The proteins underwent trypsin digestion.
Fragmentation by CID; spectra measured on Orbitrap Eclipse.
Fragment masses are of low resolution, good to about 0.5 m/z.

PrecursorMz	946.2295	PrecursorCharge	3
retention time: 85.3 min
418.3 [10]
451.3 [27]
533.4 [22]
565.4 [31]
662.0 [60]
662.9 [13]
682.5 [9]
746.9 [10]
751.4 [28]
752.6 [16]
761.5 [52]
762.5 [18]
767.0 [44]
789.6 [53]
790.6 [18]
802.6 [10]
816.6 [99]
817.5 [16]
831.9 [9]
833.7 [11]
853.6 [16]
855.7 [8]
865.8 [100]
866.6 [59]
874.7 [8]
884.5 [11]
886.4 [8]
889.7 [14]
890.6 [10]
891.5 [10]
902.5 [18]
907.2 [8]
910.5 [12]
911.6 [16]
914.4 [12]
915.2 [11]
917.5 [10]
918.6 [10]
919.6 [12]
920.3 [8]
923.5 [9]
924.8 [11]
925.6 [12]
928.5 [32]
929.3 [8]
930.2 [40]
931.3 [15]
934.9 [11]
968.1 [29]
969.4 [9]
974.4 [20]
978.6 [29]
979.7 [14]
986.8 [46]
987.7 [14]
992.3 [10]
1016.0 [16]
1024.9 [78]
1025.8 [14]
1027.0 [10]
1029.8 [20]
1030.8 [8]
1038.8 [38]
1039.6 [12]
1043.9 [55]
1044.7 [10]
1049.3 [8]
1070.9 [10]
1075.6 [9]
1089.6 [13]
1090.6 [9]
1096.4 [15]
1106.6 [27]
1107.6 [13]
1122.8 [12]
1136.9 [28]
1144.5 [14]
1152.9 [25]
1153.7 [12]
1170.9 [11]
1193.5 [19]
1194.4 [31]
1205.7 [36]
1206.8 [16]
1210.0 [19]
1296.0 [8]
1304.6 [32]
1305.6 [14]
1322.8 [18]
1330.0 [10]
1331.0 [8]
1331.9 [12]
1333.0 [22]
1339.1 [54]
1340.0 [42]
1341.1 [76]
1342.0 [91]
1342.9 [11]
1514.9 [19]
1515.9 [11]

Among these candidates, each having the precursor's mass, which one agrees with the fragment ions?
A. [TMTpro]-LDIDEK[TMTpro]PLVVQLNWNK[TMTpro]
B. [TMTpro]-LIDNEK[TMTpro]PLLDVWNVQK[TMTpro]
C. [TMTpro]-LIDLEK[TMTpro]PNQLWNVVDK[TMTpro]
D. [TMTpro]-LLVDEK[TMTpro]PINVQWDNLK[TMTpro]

Pick A, [TMTpro]-LDIDEK[TMTpro]PLVVQLNWNK[TMTpro]. Ion matches (b and y): 27 for A, 13 for B, 9 for C and 12 for D.

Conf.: firm
Peak assignments: 816.6 [b9(2+)]; 662.0 [b6(2+)]; 1043.9 [b13(2+)]; 761.5 [b4]; 986.8 [b12(2+)]; 767.0 [b8(2+)]; 930.2 [b11(2+)]; 1038.8 [y12(2+)]; 1205.7 [y7]; 565.4 [y2]; 978.6 [y5]; 1136.9 [b14(2+)]; 751.4 [y3]; 1106.6 [y6]; 451.3 [y1]; 1152.9 [y14(2+)]; 533.4 [b2]; 974.4 [y11(2+)]; 1514.9 [y10]; 762.5 [b4 iso1]; 1322.8 [b6]; 752.6 [y3 iso1]; 1206.8 [y7 iso1]; 1096.4 [y13(2+)]; 979.7 [y5 iso1]; 1107.6 [y6 iso1]; 1089.6 [y6-NH3]; 1515.9 [y10 iso1]; 418.3 [b1]; 1090.6 [y6-NH3 iso1]